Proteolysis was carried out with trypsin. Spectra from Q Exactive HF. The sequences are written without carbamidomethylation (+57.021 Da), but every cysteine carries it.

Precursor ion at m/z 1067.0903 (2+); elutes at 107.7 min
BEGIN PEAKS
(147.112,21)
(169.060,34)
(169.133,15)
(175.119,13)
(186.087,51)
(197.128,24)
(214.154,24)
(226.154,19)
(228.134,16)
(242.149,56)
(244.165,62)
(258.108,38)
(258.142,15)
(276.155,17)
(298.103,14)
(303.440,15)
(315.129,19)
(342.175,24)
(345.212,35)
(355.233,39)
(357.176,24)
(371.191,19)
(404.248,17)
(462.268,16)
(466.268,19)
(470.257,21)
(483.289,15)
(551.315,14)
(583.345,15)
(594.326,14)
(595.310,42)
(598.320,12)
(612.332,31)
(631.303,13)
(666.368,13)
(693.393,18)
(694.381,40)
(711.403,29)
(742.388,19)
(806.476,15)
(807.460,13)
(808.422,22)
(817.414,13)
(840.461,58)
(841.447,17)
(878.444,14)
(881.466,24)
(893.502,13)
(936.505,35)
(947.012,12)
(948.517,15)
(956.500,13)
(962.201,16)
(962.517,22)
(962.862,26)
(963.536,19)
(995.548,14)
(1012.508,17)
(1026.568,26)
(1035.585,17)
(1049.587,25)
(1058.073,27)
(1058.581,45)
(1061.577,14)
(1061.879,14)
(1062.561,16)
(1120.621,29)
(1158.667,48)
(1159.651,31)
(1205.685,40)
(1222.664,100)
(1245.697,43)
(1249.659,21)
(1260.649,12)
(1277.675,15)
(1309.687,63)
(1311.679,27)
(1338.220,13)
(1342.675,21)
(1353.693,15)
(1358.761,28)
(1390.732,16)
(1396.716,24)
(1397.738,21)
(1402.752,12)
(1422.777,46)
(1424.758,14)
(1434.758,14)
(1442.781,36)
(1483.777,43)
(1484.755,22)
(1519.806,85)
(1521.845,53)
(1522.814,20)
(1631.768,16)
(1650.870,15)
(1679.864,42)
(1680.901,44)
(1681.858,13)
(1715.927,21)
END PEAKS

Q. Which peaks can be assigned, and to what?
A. 1222.664 [y11] | 1309.687 [y12] | 244.165 [y2] | 242.149 [b2] | 1521.845 [y14] | 1422.777 [y13] | 1058.581 [precursor-17(2+)] | 1245.697 [y12-64] | 595.310 [b5-17] | 694.381 [b6-17] | 355.233 [b3] | 936.505 [b17-18(2+)] | 345.212 [y3] | 612.332 [b5] | 711.403 [b6] | 1058.073 [precursor-18(2+)] | 357.176 [QEV internal] | 881.466 [y16-17(2+)] | 214.154 [a2] | 147.112 [y1] | 470.257 [IQEV internal] | 466.268 [b4-17] | 226.154 [y2-18] | 371.191 [IQE internal] | 693.393 [b6-18] | 1012.508 [y9] | 1650.870 [y15] | 948.517 [y9-64] | 806.476 [b7-18] | 483.289 [b4] | 594.326 [b5-18] | 893.502 [b8-18] | 807.460 [b7-17]

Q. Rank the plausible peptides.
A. QLIQEVLSPLGHNLM(+15.99)VTPK
Chance of being right: 0.99
Not ruled out: none

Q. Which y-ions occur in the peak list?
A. y1, y2, y3, y9, y11, y12, y13, y14 and y15.

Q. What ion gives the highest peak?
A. At m/z 1222.664 the ion is y11, which denotes the last 11 residues (PLGHNLMVTPK), charge 1+.

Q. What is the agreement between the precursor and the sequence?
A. Calculation gives m/z 1067.0905, hence an error of -0.1 ppm.